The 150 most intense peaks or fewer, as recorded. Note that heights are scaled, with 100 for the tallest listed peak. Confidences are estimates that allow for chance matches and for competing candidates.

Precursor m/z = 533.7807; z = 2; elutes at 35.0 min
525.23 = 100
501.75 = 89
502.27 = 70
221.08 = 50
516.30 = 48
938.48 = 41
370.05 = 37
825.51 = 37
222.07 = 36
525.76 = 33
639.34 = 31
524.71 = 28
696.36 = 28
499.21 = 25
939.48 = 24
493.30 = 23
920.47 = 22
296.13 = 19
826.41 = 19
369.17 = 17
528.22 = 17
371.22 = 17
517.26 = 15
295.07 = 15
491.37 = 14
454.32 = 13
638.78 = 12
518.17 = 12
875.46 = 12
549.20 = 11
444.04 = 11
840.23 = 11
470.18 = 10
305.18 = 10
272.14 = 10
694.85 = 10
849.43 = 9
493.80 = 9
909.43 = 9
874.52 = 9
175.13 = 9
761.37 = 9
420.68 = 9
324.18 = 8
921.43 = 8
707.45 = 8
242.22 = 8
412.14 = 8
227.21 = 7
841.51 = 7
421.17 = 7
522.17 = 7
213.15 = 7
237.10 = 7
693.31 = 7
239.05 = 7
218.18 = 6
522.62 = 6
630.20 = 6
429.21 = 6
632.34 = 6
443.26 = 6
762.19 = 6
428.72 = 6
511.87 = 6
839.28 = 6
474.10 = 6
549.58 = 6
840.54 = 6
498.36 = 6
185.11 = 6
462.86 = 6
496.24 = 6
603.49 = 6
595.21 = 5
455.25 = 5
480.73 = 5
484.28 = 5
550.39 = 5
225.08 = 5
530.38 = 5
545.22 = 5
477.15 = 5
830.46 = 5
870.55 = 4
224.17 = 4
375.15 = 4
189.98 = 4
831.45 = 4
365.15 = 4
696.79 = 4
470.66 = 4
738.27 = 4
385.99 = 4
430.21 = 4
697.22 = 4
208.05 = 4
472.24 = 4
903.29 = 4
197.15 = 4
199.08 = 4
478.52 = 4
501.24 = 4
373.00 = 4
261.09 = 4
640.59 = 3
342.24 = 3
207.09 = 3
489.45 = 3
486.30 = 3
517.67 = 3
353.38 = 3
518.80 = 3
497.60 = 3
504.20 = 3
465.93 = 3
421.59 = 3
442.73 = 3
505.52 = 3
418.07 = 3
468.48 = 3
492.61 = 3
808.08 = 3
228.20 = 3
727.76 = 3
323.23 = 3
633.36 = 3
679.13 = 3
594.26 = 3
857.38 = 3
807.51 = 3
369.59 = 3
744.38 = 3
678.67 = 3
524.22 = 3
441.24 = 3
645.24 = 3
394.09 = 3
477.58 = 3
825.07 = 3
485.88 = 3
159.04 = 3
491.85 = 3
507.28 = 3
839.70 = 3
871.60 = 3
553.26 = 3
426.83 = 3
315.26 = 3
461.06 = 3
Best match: KIEM(ox)PSFAK
Confidence: very strong, 99%
Modified residues: oxidation on M4 | Formula: C48H79N11O14S | Calculated monoisotopic mass: 1065.5529 Da | Precursor error: -5.6 ppm | Cleavages seen: 7 of 8 | Source protein: Uncharacterized protein (AB1Y20_002362, A0AB34JAW7) | Protein positions: 22-30 | Neutral mass: 1065.547 Da | Residues the ladder does not order: P5-S6
Fragment ions: p-H2O++ at 525.23, y8 at 938.48, y7 at 825.51, p-NH3++ at 525.76, y6 at 696.36, y8 iso1 at 939.48, b8 at 920.47, y7 iso1 at 826.41, b3 at 371.22, y5 at 549.20, b7 at 849.43, b2 at 242.22, y2 at 218.18, b2-H2O at 224.17, y3 at 365.15, b4-NH3 at 501.24

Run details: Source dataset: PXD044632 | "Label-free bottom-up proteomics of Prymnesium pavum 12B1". The sample was taken from Prymnesium parvum. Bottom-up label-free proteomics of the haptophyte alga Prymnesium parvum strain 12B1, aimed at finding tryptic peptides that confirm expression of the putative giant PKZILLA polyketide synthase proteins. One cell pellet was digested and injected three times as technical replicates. Recorded for this sample: strain: 12B1; material: lyophilized cell pellet; extract: tryptic peptides (urea/SDS lysate). Cleaved with trypsin. For these measurements the instrument was Orbitrap Fusion and fragmentation was done by CID. Expect fragment mass errors of up to 0.5 m/z.